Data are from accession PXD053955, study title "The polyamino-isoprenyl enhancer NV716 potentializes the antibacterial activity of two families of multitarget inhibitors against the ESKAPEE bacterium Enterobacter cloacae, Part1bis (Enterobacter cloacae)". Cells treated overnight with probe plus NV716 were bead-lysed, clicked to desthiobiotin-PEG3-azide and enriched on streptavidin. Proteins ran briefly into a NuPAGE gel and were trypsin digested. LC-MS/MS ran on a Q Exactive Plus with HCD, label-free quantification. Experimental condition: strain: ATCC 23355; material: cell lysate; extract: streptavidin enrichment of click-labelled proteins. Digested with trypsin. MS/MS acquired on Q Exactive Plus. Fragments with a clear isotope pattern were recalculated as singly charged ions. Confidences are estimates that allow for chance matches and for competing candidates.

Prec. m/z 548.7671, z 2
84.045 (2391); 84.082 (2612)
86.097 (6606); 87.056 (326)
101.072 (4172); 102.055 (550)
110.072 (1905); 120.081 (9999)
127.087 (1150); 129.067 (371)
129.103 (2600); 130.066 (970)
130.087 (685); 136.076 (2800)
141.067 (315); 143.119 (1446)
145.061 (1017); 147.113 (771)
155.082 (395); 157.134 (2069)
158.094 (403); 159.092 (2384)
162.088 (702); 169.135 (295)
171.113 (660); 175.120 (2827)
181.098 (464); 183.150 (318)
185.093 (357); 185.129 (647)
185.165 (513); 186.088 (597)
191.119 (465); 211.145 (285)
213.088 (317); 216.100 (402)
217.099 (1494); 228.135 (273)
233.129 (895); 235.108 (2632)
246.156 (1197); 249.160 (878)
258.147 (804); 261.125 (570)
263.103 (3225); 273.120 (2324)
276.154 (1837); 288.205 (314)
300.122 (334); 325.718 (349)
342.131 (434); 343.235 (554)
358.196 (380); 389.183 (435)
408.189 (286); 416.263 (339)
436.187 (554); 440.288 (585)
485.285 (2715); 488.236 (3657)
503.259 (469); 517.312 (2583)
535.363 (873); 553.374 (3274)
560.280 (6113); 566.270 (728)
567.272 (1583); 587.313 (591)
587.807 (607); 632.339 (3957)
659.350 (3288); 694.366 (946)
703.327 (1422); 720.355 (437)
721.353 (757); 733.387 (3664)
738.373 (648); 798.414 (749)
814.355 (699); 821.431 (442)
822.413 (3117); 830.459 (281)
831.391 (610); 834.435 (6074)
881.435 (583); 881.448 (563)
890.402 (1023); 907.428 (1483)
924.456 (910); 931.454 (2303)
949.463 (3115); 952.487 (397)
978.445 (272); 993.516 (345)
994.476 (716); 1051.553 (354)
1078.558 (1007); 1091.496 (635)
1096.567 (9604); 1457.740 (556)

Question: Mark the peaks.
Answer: 84.05 [Q-17 immonium], 86.10 [L/I immonium], 101.07 [Q immonium], 120.08 [F immonium], 158.09 [y1-17], 175.12 [y1], 235.11 [a2], 263.10 [b2], 288.21 [y2], 358.20 [y6-18^2], 416.26 [y3], 517.31 [y4], 632.34 [y5], 733.39 [y6], 834.44 [y7], 931.45 [y8-18], 949.46 [y8]

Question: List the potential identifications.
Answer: FDTTDTQLR, near certain

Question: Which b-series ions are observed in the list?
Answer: b2.

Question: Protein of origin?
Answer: Protein translocase subunit SecD (secD, A0A3R8Z0P5), residues 78 to 86.

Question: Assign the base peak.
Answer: m/z 120.081: F immonium, the immonium ion of phenylalanine.